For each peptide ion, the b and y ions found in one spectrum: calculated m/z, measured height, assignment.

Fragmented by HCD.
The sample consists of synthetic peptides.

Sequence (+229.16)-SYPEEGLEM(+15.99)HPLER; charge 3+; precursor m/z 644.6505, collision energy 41
175.119;36% y1|257.653;3% y4^2|304.162;5% y2|317.202;28% b1|326.182;6% y5^2
417.246;8% y3|480.266;96% b2|514.298;100% y4|577.318;3% b3|651.357;23% y5
706.361;41% b4|798.393;3% y6|835.404;20% b5|892.425;55% b6|927.435;2% y7
1005.509;9% b7|1134.552;10% b8

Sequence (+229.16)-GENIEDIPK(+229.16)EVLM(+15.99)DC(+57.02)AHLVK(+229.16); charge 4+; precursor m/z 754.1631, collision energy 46
287.192;9% b1|363.247;8% y4^2|376.276;100% y1|416.234;30% b2|475.344;89% y2
530.277;49% b3|588.428;47% y3|643.361;23% b4|725.487;10% y4|727.916;8% b9^2
772.404;13% b5|792.438;19% b10^2|796.524;13% y5|841.972;9% b11^2|887.431;87% b6
898.514;6% b12^2|1000.515;13% b7

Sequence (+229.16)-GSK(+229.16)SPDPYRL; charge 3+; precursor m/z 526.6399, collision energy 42
287.192;2% b1|288.203;2% y2|366.244;3% b3^2|374.224;2% b2|409.760;10% b4^2
515.800;100% b6^2|548.319;63% y4|564.327;2% b7^2|645.858;3% b8^2|646.364;2% y9^2
760.399;1% y6

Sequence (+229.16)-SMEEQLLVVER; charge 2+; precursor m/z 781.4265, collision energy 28
175.119;100% y1|317.202;35% b1|403.230;16% y3|448.243;18% b2|502.298;13% y4
577.285;26% b3|706.328;37% b4|834.386;33% b5|856.525;19% y7|947.471;35% b6
985.568;23% y8|1060.555;39% b7|1114.610;25% y9|1159.623;39% b8|1245.651;19% y10
1387.734;49% b10